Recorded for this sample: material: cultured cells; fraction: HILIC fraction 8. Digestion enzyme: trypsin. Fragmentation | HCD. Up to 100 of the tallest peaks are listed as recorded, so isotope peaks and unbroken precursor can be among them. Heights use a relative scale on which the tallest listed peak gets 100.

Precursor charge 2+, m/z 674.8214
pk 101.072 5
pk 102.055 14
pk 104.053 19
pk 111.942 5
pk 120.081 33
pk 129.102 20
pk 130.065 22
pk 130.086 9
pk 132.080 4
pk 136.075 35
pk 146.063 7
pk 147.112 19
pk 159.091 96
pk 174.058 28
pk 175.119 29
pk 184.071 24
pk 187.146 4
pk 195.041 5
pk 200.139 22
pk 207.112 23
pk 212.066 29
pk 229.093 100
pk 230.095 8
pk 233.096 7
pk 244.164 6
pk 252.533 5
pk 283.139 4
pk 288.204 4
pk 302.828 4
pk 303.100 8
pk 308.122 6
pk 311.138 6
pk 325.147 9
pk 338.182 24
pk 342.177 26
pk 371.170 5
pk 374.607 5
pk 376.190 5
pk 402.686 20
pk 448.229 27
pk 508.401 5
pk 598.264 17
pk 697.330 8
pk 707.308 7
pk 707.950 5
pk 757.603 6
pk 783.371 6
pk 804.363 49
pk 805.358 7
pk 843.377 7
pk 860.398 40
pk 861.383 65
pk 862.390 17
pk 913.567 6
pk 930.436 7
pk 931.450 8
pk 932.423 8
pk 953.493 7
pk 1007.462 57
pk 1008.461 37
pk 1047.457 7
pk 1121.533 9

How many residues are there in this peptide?
The peptide is 10 residues long.

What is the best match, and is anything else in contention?
NNIFYVMEYR, probability 99%

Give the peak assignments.
102.055 is imm. E, 104.053 is imm. M, 120.081 is imm. F, 136.075 is imm. Y, 175.119 is y1, 212.066 is b2-NH3, 229.093 is b2, 230.095 is b2 isotope, 311.138 is FY internal, 325.147 is b3-NH3, 338.182 is y2, 342.177 is b3, 598.264 is y4, 697.330 is y5, 860.398 is y6, 1007.462 is y7, 1008.461 is y7 isotope

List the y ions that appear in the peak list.
y1, y2, y4, y5, y6 and y7.

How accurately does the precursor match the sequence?
Against the calculated m/z of 674.8214, the error is +0.1 ppm.

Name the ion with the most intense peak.
m/z 229.093, ion b2, the first 2 residues (NN), charge 1+.

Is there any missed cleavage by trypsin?
The peptide contains none.